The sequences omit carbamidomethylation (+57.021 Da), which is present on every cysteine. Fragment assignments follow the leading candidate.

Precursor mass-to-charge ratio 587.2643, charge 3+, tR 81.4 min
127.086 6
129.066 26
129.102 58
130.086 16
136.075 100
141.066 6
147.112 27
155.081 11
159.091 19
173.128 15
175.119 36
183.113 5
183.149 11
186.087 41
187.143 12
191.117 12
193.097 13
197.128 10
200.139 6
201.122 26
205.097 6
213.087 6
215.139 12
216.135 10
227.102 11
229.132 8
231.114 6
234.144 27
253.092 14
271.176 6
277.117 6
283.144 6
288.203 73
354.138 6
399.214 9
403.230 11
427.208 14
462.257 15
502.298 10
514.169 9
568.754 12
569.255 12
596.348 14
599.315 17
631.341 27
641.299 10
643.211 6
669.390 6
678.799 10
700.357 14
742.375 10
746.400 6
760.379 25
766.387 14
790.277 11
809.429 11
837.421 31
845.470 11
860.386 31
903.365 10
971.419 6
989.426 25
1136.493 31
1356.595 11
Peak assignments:
m/z 147.112: y1 +K
m/z 234.144: y2 +S
m/z 462.257: y4 +DI
m/z 599.315: y5 +H
m/z 700.357: y6 +T
m/z 860.386: y7 +C
m/z 989.426: y8 +E
m/z 1136.493: y9 +F
m/z 568.754: y9 2+
m/z 1356.595: y11 +GY
m/z 678.799: y11 2+
m/z 129.066: b2 +GA
m/z 186.087: b3 +G
m/z 129.102: y1-H2O
m/z 130.086: y1-NH3
m/z 216.135: y2-H2O
m/z 971.419: y8-H2O
m/z 354.138: int. THD
m/z 514.169: int. CTHD
m/z 136.075: immonium Y
m/z 569.255: y9 2+ isotope
Top hit: GAGAFGYFECTHDISK
Confidence in the match: 99%
Alternative assignments: none in contention
Molecular formula: C78H110N20O25S; Calculated monoisotopic mass: 1758.7672 Da; Mass error: +2.2 ppm; Intensity explained: 47%; Bonds covered: 11 of 15; Measured neutral mass: 1758.771 Da; Order taken from the database: G1-A2, A4-F5, G6-Y7, D13-I14

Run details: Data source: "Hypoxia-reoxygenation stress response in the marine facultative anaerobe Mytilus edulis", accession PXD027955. The specimen is from Mytilus edulis. Sample details: material: digestive gland mitochondria; extract: phosphoprotein enrichment; treatment: normoxic control. Cleavage enzyme: trypsin. Data were collected on Q Exactive.